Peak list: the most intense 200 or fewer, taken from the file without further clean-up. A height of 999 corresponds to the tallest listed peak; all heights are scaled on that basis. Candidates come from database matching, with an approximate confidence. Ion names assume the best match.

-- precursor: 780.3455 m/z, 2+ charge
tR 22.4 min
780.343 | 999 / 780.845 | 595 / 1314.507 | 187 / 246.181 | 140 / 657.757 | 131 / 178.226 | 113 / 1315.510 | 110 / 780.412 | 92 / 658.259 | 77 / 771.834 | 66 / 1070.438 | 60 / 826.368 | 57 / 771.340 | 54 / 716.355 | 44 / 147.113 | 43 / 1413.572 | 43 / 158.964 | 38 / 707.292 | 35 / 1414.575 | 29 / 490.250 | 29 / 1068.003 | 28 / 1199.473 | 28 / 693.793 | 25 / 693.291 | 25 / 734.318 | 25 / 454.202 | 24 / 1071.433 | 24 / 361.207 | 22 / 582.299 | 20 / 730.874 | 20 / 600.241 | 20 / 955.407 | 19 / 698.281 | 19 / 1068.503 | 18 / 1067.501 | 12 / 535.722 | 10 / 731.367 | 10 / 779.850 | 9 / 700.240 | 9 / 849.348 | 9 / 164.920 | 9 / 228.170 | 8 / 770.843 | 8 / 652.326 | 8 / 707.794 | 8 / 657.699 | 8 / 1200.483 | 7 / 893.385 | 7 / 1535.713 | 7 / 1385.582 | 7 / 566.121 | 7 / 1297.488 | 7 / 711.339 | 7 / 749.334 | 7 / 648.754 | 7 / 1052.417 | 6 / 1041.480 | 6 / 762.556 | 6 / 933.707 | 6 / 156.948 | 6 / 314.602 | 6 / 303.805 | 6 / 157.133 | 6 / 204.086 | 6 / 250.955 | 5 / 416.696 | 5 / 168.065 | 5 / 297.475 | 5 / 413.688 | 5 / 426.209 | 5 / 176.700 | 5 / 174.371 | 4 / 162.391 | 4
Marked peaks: 147.113 [y1 +K], 246.181 [y2 +V], 361.207 [y3 +D], 490.250 [y4 +E], 734.318 [y6 +ED], 849.348 [y7 +D], 454.202 [b4], 582.299 [b5 +K], 711.339 [b6 +E], 826.368 [b7 +D], 413.688 [b7++], 955.407 [b8 +E], 1070.438 [b9 +D], 535.722 [b9++], 1199.473 [b10 +E], 600.241 [b10++], 1314.507 [b11 +D], 657.757 [b11++], 1413.572 [b12 +V], 707.292 [b12++], 228.170 [y2-H2O], 1052.417 [b9-H2O], 1297.488 [b11-NH3], 648.754 [b11-H2O++], 698.281 [b12-H2O++], 426.209 [a4], 1385.582 [a12], 771.340 [p-H2O++], 771.834 [p-NH3++], 780.343 [p++], 658.259 [b11++ isotope], 707.794 [b12++ isotope], 780.845 [p++ isotope], 1071.433 [b9 isotope], 1200.483 [b10 isotope], 1315.510 [b11 isotope], 1414.575 [b12 isotope]
Peptide call: [Gln->pyro-Glu]-QRGEKEDEDEDVK
Assignment confidence: near certain, 99%
Mods: cyclisation to pyroglutamate on the N-terminus | Monoisotopic mass: 1558.6747 Da | Explained intensity: 83%

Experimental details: Origin (species): Mus musculus. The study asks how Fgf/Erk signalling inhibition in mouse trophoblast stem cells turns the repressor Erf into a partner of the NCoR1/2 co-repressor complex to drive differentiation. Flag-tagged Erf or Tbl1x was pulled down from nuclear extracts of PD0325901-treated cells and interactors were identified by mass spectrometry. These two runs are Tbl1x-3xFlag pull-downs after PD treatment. Sample conditions: strain: TSGFP trophoblast stem cell line; material: trophoblast stem cells; genotype: Tbl1x-3xFlag overexpression; treatment: PD0325901; dose: 3 µM; extract: anti-FLAG co-immunoprecipitation of nuclear extract, on-bead digest; method: Orbitrap Fusion Lumos. The digest was prepared with trypsin. Fragmented using HCD.